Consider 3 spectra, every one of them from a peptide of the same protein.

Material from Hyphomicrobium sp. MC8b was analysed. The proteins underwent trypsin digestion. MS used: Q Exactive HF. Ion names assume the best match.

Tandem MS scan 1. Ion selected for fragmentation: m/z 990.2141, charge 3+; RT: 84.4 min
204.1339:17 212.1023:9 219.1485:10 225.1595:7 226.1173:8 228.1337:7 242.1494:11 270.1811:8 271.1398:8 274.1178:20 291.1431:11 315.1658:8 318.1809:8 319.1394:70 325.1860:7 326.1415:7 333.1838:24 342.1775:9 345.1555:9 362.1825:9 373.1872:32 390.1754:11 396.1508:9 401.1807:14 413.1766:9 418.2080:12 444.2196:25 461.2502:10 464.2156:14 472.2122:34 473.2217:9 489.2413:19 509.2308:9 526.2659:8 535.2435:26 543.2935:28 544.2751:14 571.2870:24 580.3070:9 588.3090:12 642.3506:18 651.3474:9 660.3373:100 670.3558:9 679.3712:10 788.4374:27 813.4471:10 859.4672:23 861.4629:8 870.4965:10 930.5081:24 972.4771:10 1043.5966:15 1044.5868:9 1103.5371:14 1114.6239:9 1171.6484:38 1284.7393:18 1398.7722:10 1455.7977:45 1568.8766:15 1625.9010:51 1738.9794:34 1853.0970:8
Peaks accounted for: 204.1339 y2 +GK | 464.2156 y4 +ME | 660.3373 y6 +PV | 788.4374 y7 +K | 859.4672 y8 +A | 930.5081 y9 +A | 1043.5966 y10 +L | 1114.6239 y11 +A | 1171.6484 y12 +G | 1284.7393 y13 +L | 1398.7722 y14 +N | 1455.7977 y15 +G | 1568.8766 y16 +L | 1625.9010 y17 +G | 813.4471 y17 2+ | 1738.9794 y18 +L | 319.1394 b3 +GNF | 418.2080 b4 +V | 489.2413 b5 +A | 588.3090 b6 +V | 315.1658 y3-H2O | 401.1807 b4-NH3 | 472.2122 b5-NH3 | 571.2870 b6-NH3 | 670.3558 b7-NH3 | 291.1431 a3 | 461.2502 a5 | 228.1337 internal NL | 242.1494 internal LGA | 270.1811 internal VAV | 318.1809 internal FVA | 342.1775 internal GLGN
Ranking:
1. GNFVAVVSNGTAILGLGNLGALAAKPVMEGK, firm, 98%

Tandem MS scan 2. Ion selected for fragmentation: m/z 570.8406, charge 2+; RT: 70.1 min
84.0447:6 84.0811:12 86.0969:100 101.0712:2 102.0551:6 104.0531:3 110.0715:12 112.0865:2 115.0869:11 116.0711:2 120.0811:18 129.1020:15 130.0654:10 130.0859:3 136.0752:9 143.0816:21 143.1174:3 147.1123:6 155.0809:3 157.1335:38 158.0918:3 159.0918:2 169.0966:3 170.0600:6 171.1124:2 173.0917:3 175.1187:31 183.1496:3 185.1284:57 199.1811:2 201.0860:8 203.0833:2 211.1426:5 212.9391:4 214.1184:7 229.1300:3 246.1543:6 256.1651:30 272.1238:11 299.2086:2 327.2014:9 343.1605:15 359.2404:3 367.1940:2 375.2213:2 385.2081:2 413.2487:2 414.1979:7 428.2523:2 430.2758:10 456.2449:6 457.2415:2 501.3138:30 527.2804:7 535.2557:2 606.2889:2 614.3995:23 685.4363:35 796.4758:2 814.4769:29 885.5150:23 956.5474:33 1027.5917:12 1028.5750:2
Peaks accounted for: 175.1187 y1 +R | 246.1543 y2 +A | 359.2404 y3 +L | 430.2758 y4 +A | 501.3138 y5 +A | 614.3995 y6 +I | 685.4363 y7 +A | 814.4769 y8 +E | 885.5150 y9 +A | 956.5474 y10 +A | 1027.5917 y11 +A | 185.1284 b2 +IA | 256.1651 b3 +A | 327.2014 b4 +A | 456.2449 b5 +E | 527.2804 b6 +A | 158.0918 y1-NH3 | 229.1300 y2-NH3 | 413.2487 y4-NH3 | 796.4758 y8-H2O | 157.1335 a2 | 299.2086 a4 | 428.2523 a5 | 115.0869 internal AA-CO | 143.0816 internal AA | 173.0917 internal AE-CO | 201.0860 internal AE | 214.1184 internal AAA | 272.1238 internal AAE | 343.1605 internal AAAE | 385.2081 internal AEAI | 84.0447 immonium E-H2O | 86.0969 immonium L/I | 102.0551 immonium E | 112.0865 immonium R-NH3
Ranking:
1. IAAAEAIAALAR, firm, 99%

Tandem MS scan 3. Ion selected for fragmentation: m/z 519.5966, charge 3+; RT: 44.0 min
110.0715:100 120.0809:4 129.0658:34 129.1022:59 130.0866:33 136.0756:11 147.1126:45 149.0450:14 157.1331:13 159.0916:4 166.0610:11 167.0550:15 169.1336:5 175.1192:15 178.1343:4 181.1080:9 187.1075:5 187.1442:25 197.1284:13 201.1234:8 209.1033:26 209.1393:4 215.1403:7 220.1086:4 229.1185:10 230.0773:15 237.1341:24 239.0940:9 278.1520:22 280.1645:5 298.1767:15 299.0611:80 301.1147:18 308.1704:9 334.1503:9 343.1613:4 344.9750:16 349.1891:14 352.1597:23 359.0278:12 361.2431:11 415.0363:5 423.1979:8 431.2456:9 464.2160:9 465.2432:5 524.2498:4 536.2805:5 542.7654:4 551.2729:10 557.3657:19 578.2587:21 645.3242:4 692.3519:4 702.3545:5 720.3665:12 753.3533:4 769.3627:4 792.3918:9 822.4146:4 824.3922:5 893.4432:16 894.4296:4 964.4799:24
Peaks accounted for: 147.1126 y1 +K | 278.1520 y2 +M | 349.1891 y3 +A | 464.2160 y4 +D | 578.2587 y5 +N | 792.3918 y7 +TI | 893.4432 y8 +T | 964.4799 y9 +A | 551.2729 y10 2+ +H | 129.0658 b2 +GA | 129.1022 y1-H2O | 130.0866 y1-NH3 | 542.7654 y10-NH3 2+ | 301.1147 internal NDA | 308.1704 internal VHA | 343.1613 internal IND | 352.1597 internal DVH | 423.1979 internal DVHA | 465.2432 internal LDVH | 110.0715 immonium H
Ranking:
1. GALDVHATTINDAMK, firm, 99%

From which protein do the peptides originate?
Allosteric NADP-dependent malic enzyme (SAMN04488557_3471, A0A1I7NTR5, Hyphomicrobium facile).

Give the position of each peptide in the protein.
GNFVAVVSNGTAILGLGNLGALAAKPVMEGK (82-112), GALDVHATTINDAMK (347-361), IAAAEAIAALAR (362-373).

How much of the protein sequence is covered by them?
They cover 8% of the protein, 58 of its 769 residues.